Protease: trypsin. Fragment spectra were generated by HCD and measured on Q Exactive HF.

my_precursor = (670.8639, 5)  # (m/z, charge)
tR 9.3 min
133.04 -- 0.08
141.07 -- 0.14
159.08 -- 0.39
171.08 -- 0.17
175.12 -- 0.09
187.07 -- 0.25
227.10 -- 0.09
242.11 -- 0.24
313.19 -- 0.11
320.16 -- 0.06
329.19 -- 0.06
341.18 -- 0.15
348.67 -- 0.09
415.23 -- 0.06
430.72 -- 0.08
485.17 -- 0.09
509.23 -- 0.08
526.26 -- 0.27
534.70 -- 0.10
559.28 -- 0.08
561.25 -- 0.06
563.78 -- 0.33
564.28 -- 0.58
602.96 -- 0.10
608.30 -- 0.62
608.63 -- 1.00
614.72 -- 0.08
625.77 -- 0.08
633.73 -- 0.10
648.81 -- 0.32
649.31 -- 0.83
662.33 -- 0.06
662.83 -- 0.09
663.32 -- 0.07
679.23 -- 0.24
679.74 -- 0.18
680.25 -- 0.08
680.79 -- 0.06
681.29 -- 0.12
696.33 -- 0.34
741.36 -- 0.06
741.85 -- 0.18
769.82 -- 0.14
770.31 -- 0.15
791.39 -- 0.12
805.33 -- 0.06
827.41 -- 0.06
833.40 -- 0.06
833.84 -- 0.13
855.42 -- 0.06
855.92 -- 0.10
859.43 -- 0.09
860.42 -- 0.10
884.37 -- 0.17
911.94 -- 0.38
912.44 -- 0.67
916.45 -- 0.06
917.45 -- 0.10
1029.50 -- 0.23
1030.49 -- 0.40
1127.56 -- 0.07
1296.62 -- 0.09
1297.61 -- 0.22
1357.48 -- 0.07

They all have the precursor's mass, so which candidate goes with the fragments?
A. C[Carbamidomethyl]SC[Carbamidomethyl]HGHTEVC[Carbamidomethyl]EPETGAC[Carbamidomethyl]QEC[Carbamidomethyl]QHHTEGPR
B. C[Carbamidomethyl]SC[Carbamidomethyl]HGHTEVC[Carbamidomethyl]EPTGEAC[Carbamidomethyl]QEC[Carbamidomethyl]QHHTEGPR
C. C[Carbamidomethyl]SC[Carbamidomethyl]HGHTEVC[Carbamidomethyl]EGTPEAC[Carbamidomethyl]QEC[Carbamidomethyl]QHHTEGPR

The answer is A. Matched b and y ions: 17 for A, 15 for B and 15 for C.

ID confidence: 99%
Ion assignments: 133.04 -> a1 | 175.12 -> y1 | 329.19 -> y3 | 348.67 -> y6^2+ | 485.17 -> b8^2+ | 534.70 -> b9^2+ | 559.28 -> y5 | 561.25 -> y9^2+ | 614.72 -> b10^2+ | 625.77 -> y10^2+ | 679.23 -> b11^2+ | 680.79 -> y11-18^2+ | 681.29 -> y11-17^2+ | 696.33 -> y6 | 769.82 -> y12^2+ | 770.31 -> y12^2+ isotope | 805.33 -> y13^2+ | 833.40 -> y7 | 833.84 -> y14^2+ | 884.37 -> y15^2+ | 1357.48 -> b11